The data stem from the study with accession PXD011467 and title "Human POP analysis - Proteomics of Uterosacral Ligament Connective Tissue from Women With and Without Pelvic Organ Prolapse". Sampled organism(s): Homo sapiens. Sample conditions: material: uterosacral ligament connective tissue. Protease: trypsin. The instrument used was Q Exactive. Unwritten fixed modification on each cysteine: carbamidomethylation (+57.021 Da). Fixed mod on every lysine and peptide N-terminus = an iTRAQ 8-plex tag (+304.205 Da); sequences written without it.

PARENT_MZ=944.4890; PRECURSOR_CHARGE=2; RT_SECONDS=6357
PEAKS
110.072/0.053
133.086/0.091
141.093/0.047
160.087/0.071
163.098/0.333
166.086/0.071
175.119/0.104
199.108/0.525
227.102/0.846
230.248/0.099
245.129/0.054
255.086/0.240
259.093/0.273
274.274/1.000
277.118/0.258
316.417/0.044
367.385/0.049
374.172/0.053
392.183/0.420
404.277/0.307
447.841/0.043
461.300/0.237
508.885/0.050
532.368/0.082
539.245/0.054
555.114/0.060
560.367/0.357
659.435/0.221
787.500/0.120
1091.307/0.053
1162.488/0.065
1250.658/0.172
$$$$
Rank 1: VGVVQFSNDVFPEF (confidence 99%)
Modified residues: only the fixed ones
Elemental formula: C82[13C]7H130N19[15N]O25
Bonds covered: 9 of 13
Protein: Collagen alpha-3(VI) chain (COL6A3, P12111)
Protein's organism: Homo sapiens
Precursor neutral mass: 1886.963 Da
Specificity: one end was not made by the enzyme
Assigned peaks: 166.086 y(1)+, 392.183 y(3)+, 539.245 y(4)+, 404.277 b(1)+, 461.300 b(2)+, 560.367 b(3)+, 659.435 b(4)+, 787.500 b(5)+, 1250.658 b(9)+, 277.118 y(2)-H2O+, 374.172 y(3)-H2O+, 532.368 a(3)+